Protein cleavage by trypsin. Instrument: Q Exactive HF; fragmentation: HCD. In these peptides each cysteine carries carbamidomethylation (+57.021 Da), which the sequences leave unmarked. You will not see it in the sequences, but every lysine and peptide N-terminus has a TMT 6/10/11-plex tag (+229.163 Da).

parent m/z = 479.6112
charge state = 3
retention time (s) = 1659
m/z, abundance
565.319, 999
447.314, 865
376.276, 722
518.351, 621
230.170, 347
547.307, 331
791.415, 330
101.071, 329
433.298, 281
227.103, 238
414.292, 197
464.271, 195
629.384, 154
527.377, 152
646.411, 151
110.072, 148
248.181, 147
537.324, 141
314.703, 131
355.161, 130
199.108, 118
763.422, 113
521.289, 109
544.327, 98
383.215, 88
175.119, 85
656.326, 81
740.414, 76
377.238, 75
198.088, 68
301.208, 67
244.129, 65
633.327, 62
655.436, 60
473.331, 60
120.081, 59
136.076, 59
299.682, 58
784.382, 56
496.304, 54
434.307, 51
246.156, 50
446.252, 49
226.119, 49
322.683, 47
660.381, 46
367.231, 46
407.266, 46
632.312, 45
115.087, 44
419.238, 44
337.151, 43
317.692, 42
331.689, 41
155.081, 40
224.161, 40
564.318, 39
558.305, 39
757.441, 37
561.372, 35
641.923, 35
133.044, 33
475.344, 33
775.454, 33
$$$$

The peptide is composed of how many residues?
A total of 9 residues.

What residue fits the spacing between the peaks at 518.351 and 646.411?
Here the gap is 128.060, a match for glutamine (Q) with its residue mass of 128.059.

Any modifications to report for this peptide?
The answer is no.

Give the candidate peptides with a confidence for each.
FSTPEQAAK [secure, 99%]

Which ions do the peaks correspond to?
376.276 (y1), 447.314 (y2), 224.161 (y2^2), 518.351 (y3), 646.411 (y4), 775.454 (y5), 377.238 (b1), 464.271 (b2), 565.319 (b3), 791.415 (b5), 629.384 (y4-NH3), 757.441 (y5-H2O), 547.307 (b3-H2O), 537.324 (a3), 763.422 (a5), 199.108 (TP internal), 227.103 (PE internal), 337.151 (PEQ-H2O internal), 355.161 (PEQ internal), 101.071 (Q immonium), 120.081 (F immonium), 230.170 (cleaved tag)

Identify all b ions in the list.
b1, b2, b3 and b5.

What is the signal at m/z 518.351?
m/z: 518.351 | Ion: y3 | Description: the last 3 residues (AAK), charge 1+

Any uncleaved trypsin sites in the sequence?
None were missed.